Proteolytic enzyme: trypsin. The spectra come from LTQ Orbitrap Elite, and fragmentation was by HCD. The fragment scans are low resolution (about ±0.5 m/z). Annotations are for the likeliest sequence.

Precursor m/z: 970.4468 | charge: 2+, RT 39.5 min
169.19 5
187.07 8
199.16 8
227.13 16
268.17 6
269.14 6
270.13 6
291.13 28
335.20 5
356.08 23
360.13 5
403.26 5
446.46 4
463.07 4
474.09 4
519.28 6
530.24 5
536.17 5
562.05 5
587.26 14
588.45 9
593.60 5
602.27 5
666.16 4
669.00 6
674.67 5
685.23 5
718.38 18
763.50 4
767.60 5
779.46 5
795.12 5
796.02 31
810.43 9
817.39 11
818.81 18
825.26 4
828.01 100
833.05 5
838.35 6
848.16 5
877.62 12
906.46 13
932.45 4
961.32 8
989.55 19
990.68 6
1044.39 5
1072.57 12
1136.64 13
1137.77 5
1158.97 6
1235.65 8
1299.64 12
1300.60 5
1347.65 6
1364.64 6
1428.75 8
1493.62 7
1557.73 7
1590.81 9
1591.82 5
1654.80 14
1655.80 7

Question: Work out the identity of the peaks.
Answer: 360.13 y3, 530.24 y5, 587.26 y6, 718.38 y7, 817.39 y8, 932.45 y9, 989.55 y10, 1136.64 y11, 1299.64 y12, 1428.75 y13, 1557.73 y14, 779.46 y14++, 1654.80 y15, 828.01 y15++, 877.62 y16++, 187.07 b2, 169.19 b2-H2O, 268.17 b3-H2O, 990.68 y10 isotope, 1137.77 y11 isotope, 1300.60 y12 isotope, 1655.80 y15 isotope

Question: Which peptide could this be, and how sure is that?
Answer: VSVPEEYM(ox)GDVMGGLNAR [99%]